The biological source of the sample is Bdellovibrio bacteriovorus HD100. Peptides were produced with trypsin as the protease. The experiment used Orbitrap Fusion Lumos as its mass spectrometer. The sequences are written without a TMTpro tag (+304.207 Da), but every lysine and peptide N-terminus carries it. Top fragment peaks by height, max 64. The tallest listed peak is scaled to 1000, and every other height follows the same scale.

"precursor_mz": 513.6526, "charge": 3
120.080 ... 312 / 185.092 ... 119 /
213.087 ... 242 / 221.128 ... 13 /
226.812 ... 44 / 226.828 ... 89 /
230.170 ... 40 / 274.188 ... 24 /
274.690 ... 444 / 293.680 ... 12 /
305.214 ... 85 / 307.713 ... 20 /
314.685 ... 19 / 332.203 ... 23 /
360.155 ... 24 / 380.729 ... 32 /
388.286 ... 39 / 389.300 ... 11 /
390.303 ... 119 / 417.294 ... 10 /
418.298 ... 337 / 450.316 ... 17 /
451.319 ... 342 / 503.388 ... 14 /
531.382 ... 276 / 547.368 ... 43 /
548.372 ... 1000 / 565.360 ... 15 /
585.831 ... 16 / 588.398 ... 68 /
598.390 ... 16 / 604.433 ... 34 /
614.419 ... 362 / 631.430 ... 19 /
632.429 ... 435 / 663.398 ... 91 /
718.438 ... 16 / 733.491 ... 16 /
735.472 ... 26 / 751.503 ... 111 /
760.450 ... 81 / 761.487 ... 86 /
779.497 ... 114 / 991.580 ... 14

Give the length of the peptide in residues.
8 residues in total.

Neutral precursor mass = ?
Neutral mass = 3 × (m/z − 1.00728) = 1537.936 Da.

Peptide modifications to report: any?
None.

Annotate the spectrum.
451.319 (y1); 548.372 (y2); 274.690 (y2(2+)); 663.398 (y3); 332.203 (y3(2+)); 760.450 (y4); 380.729 (y4(2+)); 418.298 (b1); 531.382 (b2); 632.429 (b3); 779.497 (b4); 991.580 (b6); 614.419 (b3-18); 761.487 (b4-18); 390.303 (a1); 503.388 (a2); 604.433 (a3); 751.503 (a4); 185.092 (int PD-28); 213.087 (int PD); 360.155 (int FPD); 120.080 (immonium F); 305.214 (tag ion)

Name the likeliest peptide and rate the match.
* ILTFPDPK | very high

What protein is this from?
Peptide deformylase (def, Q6MJL6), residues 5 to 12.